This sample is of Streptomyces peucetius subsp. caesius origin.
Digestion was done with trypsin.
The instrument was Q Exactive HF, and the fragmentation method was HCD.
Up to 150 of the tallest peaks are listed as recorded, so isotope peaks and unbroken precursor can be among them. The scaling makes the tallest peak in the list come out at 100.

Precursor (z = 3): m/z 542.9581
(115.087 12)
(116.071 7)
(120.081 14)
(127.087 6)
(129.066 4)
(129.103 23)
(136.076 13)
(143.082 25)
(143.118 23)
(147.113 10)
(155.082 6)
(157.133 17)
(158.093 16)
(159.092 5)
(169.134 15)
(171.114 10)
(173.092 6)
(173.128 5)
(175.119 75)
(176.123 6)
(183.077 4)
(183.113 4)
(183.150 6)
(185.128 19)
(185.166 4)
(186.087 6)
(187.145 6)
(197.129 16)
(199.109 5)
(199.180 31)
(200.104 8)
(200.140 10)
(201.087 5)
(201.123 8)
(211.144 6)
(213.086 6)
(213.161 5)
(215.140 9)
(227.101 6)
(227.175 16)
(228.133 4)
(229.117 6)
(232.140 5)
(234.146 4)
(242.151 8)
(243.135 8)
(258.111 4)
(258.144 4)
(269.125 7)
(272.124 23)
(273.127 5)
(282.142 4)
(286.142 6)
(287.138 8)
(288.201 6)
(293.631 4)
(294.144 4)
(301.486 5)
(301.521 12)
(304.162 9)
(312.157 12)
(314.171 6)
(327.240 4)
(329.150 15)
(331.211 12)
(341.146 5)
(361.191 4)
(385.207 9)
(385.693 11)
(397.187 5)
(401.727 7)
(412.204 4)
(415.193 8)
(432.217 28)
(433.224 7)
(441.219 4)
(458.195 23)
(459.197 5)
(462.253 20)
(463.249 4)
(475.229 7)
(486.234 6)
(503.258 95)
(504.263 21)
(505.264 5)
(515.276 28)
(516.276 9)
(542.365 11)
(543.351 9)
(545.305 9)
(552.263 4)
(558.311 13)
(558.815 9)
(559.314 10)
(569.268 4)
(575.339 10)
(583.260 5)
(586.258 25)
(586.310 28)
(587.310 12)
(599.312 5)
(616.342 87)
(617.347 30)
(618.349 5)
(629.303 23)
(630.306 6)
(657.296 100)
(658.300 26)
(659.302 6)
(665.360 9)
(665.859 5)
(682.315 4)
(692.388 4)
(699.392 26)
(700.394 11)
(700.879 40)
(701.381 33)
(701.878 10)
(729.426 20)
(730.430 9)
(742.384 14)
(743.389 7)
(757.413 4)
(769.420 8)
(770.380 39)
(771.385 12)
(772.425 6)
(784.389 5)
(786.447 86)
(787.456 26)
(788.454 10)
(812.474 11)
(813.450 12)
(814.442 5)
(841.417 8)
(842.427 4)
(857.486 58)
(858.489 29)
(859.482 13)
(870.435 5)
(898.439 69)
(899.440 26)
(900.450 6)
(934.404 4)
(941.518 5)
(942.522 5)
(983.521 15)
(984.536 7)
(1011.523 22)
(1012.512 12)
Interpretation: DRADQALAGLLAQER (very high, 99%)
Formula: C67H115N23O24; Error: +2.4 ppm; Share of listed intensity explained: 60%; Bond coverage: 11 of 14; From protein: MarR family transcriptional regulator (OGH68_14505, A0ABY6I9B6); Species: Streptomyces peucetius; Precursor neutral mass: 1625.852 Da; Order not shown by the fragments: D1-D4
Fragment matches: b6+ 657.296; y4+ 503.258; y5+ 616.342; y7+ 786.447; y1+ 175.119; b9+ 898.439; y8+ 857.486; b7+ 770.380; int. LL-CO 199.180; y5+ 13C 617.347; y8+ 13C 858.489; y3+ 432.217; b9+ 13C 899.440; y7+ 13C 787.456; b6+ 13C 658.300; b5+ 586.258; a6+ 629.303; int. GL-CO 143.118; b4+ 458.195; b10+ 1011.523; y4+ 13C 504.263; y6+ 729.426; int. AL 185.128; int. AL-CO 157.133; int. LL 227.175; y1-NH3+ 158.093; a10+ 983.521; b6++ 329.150; a7+ 742.384; b7+ 13C 771.385; b7++ 385.693; y7+ 13C2 788.454; int. GL 171.114; y2+ 304.162; y6+ 13C 730.430; y2-NH3+ 287.138; b8+ 841.417; y3-NH3+ 415.193; int. LAG 242.151; y7-NH3+ 769.420; int. QA 200.104; a7+ 13C 743.389; y3+ 13C 433.224; b9+ 13C2 900.450; y4-NH3+ 486.234; a6+ 13C 630.306; b6+ 13C2 659.302; y1+ 13C 176.123; y4+ 13C2 505.264; y5+ 13C2 618.349; y5-NH3+ 599.312; b4+ 13C 459.197; b8-H2O++ 412.204; b8+ 13C 842.427; b5++ 293.631; int. QE 258.111; int. AG 129.066
Likely co-fragmented peptide: AAELLAGPWR [z=2] - b2+ 143.082; b3+ 272.124; b4+ 385.207; y4+ 515.276; y5+ 586.310; y6+ 699.392; y7+ 812.474; y8+ 941.518